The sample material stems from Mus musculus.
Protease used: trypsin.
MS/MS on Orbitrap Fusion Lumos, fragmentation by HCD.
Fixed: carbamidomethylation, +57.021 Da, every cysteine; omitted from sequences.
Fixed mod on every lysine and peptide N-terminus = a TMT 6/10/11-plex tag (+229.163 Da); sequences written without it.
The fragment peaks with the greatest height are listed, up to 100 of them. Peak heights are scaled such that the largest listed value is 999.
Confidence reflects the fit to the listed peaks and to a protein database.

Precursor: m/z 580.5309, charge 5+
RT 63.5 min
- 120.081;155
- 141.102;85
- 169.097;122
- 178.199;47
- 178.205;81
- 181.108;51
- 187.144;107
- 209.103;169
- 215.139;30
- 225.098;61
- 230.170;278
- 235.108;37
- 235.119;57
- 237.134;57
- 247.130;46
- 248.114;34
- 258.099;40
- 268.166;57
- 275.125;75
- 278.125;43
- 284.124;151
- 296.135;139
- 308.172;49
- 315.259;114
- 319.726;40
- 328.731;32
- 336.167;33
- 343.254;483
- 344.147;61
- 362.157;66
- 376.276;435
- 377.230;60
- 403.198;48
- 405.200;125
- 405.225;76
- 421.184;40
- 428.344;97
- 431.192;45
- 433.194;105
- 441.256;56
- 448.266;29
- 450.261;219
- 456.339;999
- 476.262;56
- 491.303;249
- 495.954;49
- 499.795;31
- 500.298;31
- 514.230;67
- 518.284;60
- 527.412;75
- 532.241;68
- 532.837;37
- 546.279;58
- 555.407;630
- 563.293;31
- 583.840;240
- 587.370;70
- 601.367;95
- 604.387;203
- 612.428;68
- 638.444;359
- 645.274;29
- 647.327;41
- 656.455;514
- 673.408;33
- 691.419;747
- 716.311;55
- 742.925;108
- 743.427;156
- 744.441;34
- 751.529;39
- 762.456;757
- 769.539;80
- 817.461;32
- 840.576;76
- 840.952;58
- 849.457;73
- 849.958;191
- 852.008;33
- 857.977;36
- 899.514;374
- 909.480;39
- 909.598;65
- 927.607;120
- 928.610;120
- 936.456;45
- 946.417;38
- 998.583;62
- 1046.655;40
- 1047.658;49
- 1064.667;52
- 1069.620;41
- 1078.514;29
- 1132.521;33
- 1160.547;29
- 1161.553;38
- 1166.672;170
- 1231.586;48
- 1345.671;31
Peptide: LLVTLASHHPADFTPAVHASLDK (confident, 99%)
Intensity explained: 86%; Bond coverage: 19 of 22; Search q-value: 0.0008; Measured neutral mass: 2897.618 Da; Peptide ends: one end was not made by the enzyme; Order not shown by the fragments: P10-D12, F13-T14
Peak assignments: 120.081 (immonium F), 141.102 (internal PA-CO), 169.097 (internal PA), 181.108 (internal HA-CO), 187.144 (internal TL-CO), 209.103 (internal HA), 215.139 (internal TL), 225.098 (internal SH), 230.170 (whole tag), 235.119 (internal HP), 237.134 (internal VH), 247.130 (internal HH-CO), 268.166 (internal PAV), 275.125 (internal HH), 278.125 (internal ASH-H2O), 284.124 (internal PAD), 296.135 (internal ASH), 308.172 (internal AVH), 315.259 (a(1)), 343.254 (b(1)), 344.147 (internal SHH-H2O), 362.157 (internal SHH), 376.276 (y(1)), 405.225 (internal PAVH), 421.184 (internal HPAD), 428.344 (a(2)), 431.192 (internal PADF), 433.194 (internal ASHH), 441.256 (y(6)-H2O++), 450.261 (y(6)++), 456.339 (b(2)), 476.262 (internal PAVHA), 491.303 (y(2)), 499.795 (y(7)++), 500.298 (y(7)++ 13C), 527.412 (a(3)), 532.241 (internal PADFT), 532.837 (b(8)++), 555.407 (b(3)), 563.293 (internal PAVHAS), 583.840 (y(9)++), 601.367 (b(9)++), 604.387 (y(3)), 638.444 (b(4)-H2O), 656.455 (b(4)), 673.408 (y(4)-H2O), 691.419 (y(4)), 742.925 (b(12)++), 743.427 (b(12)++ 13C), 744.441 (y(5)-H2O), 751.529 (b(5)-H2O), 762.456 (y(5)), 769.539 (b(5)), 840.576 (b(6)), 849.457 (y(14)++), 857.977 (b(14)-H2O++), 899.514 (y(6)), 909.480 (y(15)-NH3++), 909.598 (b(7)-H2O), 927.607 (b(7)), 928.610 (b(7) 13C), 998.583 (y(7)), 1046.655 (b(8)-H2O), 1047.658 (b(8)-H2O 13C), 1064.667 (b(8)), 1069.620 (y(8)), 1166.672 (y(9))